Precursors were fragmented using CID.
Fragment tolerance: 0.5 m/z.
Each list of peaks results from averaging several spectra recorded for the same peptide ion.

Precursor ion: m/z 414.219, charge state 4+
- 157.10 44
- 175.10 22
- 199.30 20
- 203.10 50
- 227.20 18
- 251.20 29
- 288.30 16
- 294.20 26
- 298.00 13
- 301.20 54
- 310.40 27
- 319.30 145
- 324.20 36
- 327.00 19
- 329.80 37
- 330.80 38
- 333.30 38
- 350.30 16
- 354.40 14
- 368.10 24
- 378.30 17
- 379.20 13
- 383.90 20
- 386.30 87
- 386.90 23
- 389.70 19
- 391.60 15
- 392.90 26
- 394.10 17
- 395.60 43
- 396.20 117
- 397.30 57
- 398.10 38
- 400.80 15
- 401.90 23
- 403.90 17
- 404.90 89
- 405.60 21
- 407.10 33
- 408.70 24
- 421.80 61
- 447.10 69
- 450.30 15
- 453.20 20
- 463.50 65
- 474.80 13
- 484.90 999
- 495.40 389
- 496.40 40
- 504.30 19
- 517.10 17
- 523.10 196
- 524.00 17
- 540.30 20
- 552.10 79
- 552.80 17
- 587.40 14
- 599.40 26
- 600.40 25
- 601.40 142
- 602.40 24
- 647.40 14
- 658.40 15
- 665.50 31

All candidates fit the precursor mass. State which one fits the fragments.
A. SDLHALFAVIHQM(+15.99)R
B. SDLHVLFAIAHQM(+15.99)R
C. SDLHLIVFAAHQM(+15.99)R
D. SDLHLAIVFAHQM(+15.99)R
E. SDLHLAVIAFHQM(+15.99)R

Answer B: SDLHVLFAIAHQM(+15.99)R.

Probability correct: 99%
Assigned peaks: 203.10 b2; 386.30 y6^2+; 421.80 y7^2+; 484.90 y12^3+; 495.40 y8^2+; 523.10 y13^3+; 601.40 y10^2+; 665.50 b6